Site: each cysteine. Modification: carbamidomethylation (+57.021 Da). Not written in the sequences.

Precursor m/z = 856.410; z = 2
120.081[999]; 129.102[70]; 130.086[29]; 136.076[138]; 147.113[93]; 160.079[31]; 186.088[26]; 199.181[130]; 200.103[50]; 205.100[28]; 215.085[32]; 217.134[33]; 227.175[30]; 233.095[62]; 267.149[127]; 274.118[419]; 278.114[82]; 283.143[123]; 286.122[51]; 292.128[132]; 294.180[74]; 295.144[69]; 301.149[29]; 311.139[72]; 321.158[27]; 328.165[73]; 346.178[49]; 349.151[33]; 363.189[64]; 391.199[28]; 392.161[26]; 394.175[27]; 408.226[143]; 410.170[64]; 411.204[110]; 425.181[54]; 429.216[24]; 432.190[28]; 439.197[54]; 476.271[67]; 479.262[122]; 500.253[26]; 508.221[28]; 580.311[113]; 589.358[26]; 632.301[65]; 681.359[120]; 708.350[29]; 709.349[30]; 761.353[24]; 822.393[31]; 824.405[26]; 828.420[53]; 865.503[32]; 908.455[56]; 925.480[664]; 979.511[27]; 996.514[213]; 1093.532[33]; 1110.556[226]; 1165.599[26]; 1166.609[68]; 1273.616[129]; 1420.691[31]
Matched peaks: y1 147.113, y2 294.180, y3 408.226, y4 479.262, y5 580.311, y6 681.359, y7 828.420, y8 925.480, y9 996.514, y10 1110.556, y11 1273.616, y12 1420.691, b3 292.128, b4 439.197, y1-18 129.102, y1-17 130.086, y3-17 391.199, y8-17 908.455, y10-17 1093.532, b3-18 274.118, a4 411.204, int. NA 186.088, int. FF-28 267.149, int. YN 278.114, int. NAP 283.143, int. FF 295.144, int. FY 311.139, int. PFT-18 328.165, int. PFT 346.178, int. YNA 349.151, int. FYN 425.181, int. PFTTAN 632.301, imm(F) 120.081, imm(Y) 136.076
Peptide call: GSFFYNAPFTTANFK 99%
Mods: none
Chemical formula: C83H110N18O22
Share of listed intensity explained: 80%
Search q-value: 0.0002
Residues whose order the peaks leave open: G1-F3

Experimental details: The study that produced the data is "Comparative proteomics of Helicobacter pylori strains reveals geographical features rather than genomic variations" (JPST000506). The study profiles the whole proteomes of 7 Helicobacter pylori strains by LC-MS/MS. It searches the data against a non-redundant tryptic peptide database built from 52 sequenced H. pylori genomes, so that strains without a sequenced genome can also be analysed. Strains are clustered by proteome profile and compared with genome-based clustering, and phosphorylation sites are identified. Sample conditions: organism: Helicobacter pylori. enzyme=trypsin.